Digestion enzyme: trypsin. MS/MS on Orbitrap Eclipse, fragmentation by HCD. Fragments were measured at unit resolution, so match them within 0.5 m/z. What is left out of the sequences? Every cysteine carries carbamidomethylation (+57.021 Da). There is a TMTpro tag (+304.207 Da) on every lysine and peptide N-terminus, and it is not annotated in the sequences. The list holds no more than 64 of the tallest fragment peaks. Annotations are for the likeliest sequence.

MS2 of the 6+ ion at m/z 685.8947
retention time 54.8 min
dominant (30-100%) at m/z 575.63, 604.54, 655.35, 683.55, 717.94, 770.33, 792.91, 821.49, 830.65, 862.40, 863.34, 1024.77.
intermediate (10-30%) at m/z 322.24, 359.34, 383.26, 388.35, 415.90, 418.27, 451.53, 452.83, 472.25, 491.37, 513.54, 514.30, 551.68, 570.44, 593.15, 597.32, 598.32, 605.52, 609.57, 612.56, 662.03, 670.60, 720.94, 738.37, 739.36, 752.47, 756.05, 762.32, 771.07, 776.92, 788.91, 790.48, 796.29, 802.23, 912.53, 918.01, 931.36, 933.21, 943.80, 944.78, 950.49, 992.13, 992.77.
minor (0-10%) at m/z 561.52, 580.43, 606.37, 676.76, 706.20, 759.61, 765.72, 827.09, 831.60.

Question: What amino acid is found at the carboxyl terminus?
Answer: It is lysine (K).

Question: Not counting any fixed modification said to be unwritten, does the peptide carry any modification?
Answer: Yes, it carries oxidation on M17.

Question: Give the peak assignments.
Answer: 451.53 (y(1) +K) | 580.43 (y(2) +E) | 821.49 (y(4) +IQ) | 593.15 (y(7)^2+ +PHE) | 491.37 (b(2) +DA) | 604.54 (b(3) +I) | 830.65 (b(5) +IL) | 943.80 (b(6) +I) | 605.52 (b(3) M+1) | 831.60 (b(5) M+1)

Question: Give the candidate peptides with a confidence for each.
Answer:
#1 DAIILIFANKQDLPDAM(+15.99)KPHEIQEK (secure)